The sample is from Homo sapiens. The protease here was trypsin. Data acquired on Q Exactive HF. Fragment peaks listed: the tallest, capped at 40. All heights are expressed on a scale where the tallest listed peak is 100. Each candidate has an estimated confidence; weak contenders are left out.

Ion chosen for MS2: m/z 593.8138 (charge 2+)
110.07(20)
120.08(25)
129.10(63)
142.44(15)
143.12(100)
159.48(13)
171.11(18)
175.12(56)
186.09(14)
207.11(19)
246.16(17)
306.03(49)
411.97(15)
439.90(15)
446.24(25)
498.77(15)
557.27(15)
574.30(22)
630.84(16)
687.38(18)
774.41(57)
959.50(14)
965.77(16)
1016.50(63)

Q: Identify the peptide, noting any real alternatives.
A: AVGGQSLQAEAR
Conf.: 99%

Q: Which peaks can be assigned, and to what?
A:
175.12: y1 +R
246.16: y2 +A
446.24: y4 +AE
574.30: y5 +Q
687.38: y6 +L
774.41: y7 +S
959.50: y9 +GQ
1016.50: y10 +G
171.11: b2 +AV
557.27: y5-NH3
143.12: a2
186.09: int(GQ)